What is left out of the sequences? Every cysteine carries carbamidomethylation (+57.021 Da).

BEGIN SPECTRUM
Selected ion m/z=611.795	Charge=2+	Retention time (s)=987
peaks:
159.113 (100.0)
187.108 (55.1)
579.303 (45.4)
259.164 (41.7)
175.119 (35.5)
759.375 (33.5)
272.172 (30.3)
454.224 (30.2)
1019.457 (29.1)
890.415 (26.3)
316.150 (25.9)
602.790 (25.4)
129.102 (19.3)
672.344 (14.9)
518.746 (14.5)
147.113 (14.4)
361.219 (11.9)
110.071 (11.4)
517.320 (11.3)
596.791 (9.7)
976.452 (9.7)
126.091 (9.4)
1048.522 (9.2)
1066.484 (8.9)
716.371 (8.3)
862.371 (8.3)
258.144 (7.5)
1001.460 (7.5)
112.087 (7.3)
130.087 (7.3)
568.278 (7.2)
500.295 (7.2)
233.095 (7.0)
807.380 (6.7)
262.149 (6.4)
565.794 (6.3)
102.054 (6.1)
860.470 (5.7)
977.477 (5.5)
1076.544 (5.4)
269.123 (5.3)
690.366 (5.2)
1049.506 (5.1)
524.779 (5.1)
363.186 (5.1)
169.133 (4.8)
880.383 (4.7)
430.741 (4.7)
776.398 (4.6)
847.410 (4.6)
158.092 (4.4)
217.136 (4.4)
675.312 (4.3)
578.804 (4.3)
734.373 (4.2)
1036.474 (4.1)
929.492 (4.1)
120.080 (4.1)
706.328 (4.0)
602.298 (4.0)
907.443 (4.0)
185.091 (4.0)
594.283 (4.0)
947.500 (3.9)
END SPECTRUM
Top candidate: SVEMSGDRVSR, probability 99%
Elemental formula: C47H83N17O19S
Calculated mass: 1221.5772 Da
Matched intensity: 56%
Residues the ladder does not order: S5-D7
Peaks accounted for: 175.119 is y1 +R | 262.149 is y2 +S | 361.219 is y3 +V | 517.320 is y4 +R | 776.398 is y7 +SGD | 907.443 is y8 +M | 454.224 is y8 2+ | 1036.474 is y9 +E | 518.746 is y9 2+ | 568.278 is y10 2+ +V | 187.108 is b2 +SV | 316.150 is b3 +E | 862.371 is b8 | 158.092 is y1-NH3 | 500.295 is y4-NH3 | 672.344 is y6-NH3 | 759.375 is y7-NH3 | 890.415 is y8-NH3 | 1019.457 is y9-NH3 | 159.113 is a2 | 602.790 is p-H2O 2+ | 102.054 is imm. E | 112.087 is imm. R-NH3

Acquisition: Conditions of this sample: run type: standard. Fragmentation method: HCD. The peptides are synthetic standards.